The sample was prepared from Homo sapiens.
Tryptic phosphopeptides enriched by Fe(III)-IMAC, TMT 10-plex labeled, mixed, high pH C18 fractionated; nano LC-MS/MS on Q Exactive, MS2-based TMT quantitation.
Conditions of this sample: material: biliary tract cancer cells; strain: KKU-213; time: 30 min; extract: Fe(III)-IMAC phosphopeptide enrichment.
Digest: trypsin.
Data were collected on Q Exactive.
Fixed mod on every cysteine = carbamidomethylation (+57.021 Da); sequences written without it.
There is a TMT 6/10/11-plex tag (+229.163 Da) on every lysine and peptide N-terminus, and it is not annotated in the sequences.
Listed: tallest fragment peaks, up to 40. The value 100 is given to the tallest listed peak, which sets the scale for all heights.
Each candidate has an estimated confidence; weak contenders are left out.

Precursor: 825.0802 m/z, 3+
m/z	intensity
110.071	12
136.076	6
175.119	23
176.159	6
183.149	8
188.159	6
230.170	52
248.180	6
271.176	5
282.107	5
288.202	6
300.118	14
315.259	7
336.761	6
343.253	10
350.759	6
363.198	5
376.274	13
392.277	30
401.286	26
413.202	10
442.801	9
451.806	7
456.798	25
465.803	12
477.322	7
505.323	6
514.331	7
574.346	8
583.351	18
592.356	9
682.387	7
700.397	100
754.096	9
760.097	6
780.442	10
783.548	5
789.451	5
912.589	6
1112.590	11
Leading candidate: IKT(ph)EPSS(ph)PLSDPSDIIR
How sure: 0.60
Other contenders: IKT(ph)EPSSPLS(ph)DPSDIIR, 0.15; IKT(ph)EPS(ph)SPLSDPSDIIR, 0.10
Taxon: Homo sapiens
Peak labels under the best match: 700.40 y6 | 230.17 tag ion | 392.28 b3-98^2+ | 401.29 y3 | 456.80 b4-98^2+ | 175.12 y1 | 300.12 int(SDP) | 1112.59 y10 | 343.25 b1 | 413.20 int(PLSD) | 315.26 a1 | 682.39 y6-18 | 505.32 b5-98^2+ | 350.76 b2^2+ | 912.59 b4-98 | 288.20 y2 | 282.11 int(SDP-18) | 783.55 b3-98 | 271.18 y2-17